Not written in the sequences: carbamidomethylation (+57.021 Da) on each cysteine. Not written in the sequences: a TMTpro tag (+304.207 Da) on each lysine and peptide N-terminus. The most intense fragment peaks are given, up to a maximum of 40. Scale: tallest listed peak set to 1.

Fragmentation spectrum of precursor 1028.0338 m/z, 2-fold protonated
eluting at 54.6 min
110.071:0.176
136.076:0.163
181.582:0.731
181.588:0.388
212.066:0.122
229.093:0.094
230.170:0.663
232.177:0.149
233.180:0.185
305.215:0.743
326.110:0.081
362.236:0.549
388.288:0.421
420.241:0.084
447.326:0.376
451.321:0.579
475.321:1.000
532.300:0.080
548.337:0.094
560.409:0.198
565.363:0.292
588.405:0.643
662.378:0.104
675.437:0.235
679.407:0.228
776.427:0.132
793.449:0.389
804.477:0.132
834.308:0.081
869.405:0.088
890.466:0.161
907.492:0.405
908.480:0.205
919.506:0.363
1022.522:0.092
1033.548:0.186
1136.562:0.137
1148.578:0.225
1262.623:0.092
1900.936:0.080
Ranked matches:
* GLISEDNNNNNNK via the M+1 peak, highly likely
Formula: C72[13C]14H142N22[15N]4O31
Calculated monoisotopic mass: 2053.0685 Da
Bonds covered: 12 of 12
Explained peaks:
110.071:0.176 ?
136.076:0.163 ?
181.582:0.731 ?
181.588:0.388 ?
212.066:0.122 ?
229.093:0.094 internal-NN
230.170:0.663 ?
232.177:0.149 ?
233.180:0.185 ?
305.215:0.743 whole tag
326.110:0.081 ?
362.236:0.549 b1
388.288:0.421 ?
420.241:0.084 ?
447.326:0.376 a2
451.321:0.579 y1
475.321:1.000 b2
532.300:0.080 ?
548.337:0.094 y2-NH3
560.409:0.198 a3
565.363:0.292 y2
588.405:0.643 b3
662.378:0.104 y3-NH3
675.437:0.235 b4
679.407:0.228 y3
776.427:0.132 y4-NH3
793.449:0.389 y4
804.477:0.132 b5
834.308:0.081 ?
869.405:0.088 ?
890.466:0.161 y5-NH3
907.492:0.405 y5
908.480:0.205 ?
919.506:0.363 b6
1022.522:0.092 ?
1033.548:0.186 b7
1136.562:0.137 ?
1148.578:0.225 ?
1262.623:0.092 ?
1900.936:0.080 ?

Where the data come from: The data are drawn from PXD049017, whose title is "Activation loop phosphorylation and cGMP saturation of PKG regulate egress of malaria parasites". In terms of species, the sample is from Plasmodium falciparum 3D7. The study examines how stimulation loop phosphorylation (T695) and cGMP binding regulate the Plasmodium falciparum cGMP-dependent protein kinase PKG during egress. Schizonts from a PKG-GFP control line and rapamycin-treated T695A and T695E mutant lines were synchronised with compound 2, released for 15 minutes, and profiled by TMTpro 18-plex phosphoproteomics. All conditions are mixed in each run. Sample details: strain: 3D7; material: schizonts; treatment: compound 2 for 2 h then washout for 15 min; extract: phosphopeptides (SMOAC TiO2 and Fe-NTA), high pH reversed-phase fraction; tmt mix: PKG-GFP control, pkg T695A and pkg T695E lines (rapamycin treated), 3 biological x 2 technical replicates; fraction: 4. Proteins were digested with trypsin. Spectra were recorded on Orbitrap Eclipse using HCD fragmentation.